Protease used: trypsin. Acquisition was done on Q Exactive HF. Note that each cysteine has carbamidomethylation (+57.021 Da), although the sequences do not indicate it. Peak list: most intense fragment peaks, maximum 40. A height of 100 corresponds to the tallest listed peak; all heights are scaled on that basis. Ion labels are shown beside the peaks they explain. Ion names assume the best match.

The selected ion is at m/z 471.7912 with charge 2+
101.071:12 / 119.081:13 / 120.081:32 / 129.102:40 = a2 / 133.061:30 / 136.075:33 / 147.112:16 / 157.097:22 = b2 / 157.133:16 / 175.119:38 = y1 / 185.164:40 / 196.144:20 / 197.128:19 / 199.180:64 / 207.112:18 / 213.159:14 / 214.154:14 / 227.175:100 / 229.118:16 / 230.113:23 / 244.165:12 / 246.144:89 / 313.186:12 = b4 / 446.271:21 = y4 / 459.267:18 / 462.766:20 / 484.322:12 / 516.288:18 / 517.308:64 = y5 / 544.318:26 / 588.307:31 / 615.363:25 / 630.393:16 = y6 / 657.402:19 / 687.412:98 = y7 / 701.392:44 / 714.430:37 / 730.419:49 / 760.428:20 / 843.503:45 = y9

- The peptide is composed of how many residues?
  It contains 10 residues.

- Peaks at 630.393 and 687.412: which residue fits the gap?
  gap=57.019; residue=glycine (G); residue mass=57.021

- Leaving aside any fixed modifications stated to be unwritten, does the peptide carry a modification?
  No modifications to list.

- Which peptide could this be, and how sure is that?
  VGVGIAAVTR (prob. 99%)

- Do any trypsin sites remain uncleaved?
  None were missed.

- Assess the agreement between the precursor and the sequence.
  Error +2.2 ppm vs. calculated m/z 471.7902.

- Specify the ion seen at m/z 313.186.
  That's b4 at m/z 313.186, in other words the first 4 residues (VGVG), charge 1+.